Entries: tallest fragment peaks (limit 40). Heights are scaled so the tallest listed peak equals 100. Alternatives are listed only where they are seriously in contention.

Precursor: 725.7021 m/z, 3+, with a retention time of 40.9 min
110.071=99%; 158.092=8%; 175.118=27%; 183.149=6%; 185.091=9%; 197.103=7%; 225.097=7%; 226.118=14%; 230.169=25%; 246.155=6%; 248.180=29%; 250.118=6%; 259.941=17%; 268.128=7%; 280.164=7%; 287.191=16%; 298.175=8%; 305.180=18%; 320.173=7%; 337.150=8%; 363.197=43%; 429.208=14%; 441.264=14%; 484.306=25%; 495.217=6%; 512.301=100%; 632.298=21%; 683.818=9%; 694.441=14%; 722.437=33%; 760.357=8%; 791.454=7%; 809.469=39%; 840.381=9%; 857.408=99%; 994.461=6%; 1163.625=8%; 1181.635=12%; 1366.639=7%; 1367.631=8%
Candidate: [TMT6plex]-GPGAPISPSTSHPQGPDSTR - confident
PTMs: a TMT 6/10/11-plex tag on the N-terminus | Cleavages seen: 11 of 19 | Stretches of unproven order: P2-G3, P5-I6, P8-S11, G15-D17, S18-T19
Assigned peaks: imm H = 110.071; y1-NH3 = 158.092; y1 = 175.118; internal SP = 185.091; internal SH-CO = 197.103; internal SH = 225.097; internal PQ = 226.118; intact tag = 230.169; internal PIS-H2O = 280.164; b1 = 287.191; internal PIS = 298.175; y3 = 363.197; y8²⁺ = 429.208; b3 = 441.264; a4 = 484.306; internal PQGPD = 495.217; b4 = 512.301; y6 = 632.298; y13²⁺ = 683.818; a6 = 694.441; b6 = 722.437; y7 = 760.357; b7-H2O = 791.454; b7 = 809.469; y8-NH3 = 840.381; y8 = 857.408; y9 = 994.461; b11-H2O = 1163.625; b11 = 1181.635; y13 = 1366.639; y13 13C = 1367.631

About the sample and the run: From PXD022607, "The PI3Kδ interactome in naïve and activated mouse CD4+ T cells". The sample comes from Mus musculus. Experimental condition: material: CD4+ T cell blasts; extract: streptavidin affinity purification; mixed: p110δ-AviTag vs control pull-down, unstimulated vs TCR-stimulated. The protease here was trypsin. Setup: Q Exactive Plus, HCD.